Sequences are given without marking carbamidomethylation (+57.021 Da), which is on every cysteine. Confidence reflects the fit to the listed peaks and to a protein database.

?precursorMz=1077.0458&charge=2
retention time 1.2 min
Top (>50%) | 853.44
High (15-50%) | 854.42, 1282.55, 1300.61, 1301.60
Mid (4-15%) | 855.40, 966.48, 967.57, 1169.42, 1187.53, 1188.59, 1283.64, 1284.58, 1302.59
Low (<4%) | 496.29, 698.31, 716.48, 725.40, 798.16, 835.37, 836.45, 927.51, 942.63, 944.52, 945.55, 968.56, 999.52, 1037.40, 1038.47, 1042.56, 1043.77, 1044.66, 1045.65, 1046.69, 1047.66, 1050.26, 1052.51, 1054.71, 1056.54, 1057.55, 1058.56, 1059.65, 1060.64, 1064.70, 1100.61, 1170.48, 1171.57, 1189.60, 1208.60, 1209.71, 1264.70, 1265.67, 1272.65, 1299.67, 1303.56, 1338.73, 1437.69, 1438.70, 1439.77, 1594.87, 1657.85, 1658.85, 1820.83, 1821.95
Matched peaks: 496.29 (y4), 853.44 (y7 +PPY), 966.48 (y8 +I), 1208.60 (y10 +EI), 1437.69 (y12 +TQ), 1187.53 (b11), 1300.61 (b12 +I), 1820.83 (b16), 1056.54 (b10-H2O), 1169.42 (b11-H2O), 1282.55 (b12-H2O), 854.42 (y7 13C), 967.57 (y8 13C), 1188.59 (b11 13C), 1209.71 (y10 13C), 1301.60 (b12 13C), 1821.95 (b16 13C)
Proposed peptide: SLTEQ[Deamidated]GVTQEIIPPYYSVK
Confidence: 45%
Runners-up: SLTEQGVTQ[Deamidated]EIIPPYYSVK (prob. 30%)
Same sequence; the site is what is uncertain.
Observed mass: 2152.077 Da

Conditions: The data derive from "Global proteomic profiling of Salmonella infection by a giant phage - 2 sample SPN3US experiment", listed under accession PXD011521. Proteolysis was carried out with trypsin. Measured on LTQ Orbitrap Velos. Fragments were measured at unit resolution, so match them within 0.5 m/z.